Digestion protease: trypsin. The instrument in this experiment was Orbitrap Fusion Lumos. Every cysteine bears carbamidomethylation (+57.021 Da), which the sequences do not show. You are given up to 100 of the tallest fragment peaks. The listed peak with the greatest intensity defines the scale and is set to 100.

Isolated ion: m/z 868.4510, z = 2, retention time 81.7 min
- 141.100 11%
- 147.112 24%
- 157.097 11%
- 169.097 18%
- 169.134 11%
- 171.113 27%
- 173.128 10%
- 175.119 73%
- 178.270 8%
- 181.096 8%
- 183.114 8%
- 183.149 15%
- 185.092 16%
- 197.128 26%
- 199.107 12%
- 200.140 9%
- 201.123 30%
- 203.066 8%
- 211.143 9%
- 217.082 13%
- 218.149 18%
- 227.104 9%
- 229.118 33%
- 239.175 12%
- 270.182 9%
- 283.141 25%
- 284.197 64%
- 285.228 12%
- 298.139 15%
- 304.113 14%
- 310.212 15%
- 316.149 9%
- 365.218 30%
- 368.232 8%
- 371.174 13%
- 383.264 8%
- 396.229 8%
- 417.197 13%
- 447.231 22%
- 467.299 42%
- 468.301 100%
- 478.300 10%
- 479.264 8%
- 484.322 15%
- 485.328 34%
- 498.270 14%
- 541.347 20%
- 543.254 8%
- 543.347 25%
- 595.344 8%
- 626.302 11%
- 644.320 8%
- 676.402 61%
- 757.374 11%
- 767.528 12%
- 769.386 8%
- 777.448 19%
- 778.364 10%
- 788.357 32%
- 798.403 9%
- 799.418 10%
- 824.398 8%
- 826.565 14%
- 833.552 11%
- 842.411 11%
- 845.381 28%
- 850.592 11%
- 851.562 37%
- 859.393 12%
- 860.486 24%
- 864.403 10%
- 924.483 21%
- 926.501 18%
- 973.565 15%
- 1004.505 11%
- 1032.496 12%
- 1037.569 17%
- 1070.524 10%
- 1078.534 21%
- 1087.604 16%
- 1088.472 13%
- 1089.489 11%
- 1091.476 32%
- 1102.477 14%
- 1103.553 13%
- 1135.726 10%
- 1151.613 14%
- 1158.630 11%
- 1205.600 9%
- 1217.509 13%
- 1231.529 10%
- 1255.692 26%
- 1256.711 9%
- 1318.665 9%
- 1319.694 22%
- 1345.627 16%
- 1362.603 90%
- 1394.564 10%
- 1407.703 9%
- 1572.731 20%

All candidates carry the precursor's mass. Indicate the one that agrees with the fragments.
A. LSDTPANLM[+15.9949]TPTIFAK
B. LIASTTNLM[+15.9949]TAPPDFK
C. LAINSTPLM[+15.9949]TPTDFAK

Best fit: A
Series b and y, matched ions: 13 for A, 1 for B and 3 for C.

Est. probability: 99%
Matched peaks:
ion	m/z
y6	676.402
y3	365.218
b2	201.123
y1	147.112
y8-CH4SO	860.486
y12	1319.694
y8	924.483
y7	777.448
y2	218.149
y9	1037.569
b3-H2O	298.139
y9-CH4SO	973.565
y10	1151.613
b4	417.197
y4	478.300
a2	173.128
y2-H2O	200.140
b3	316.149
b2-H2O	183.114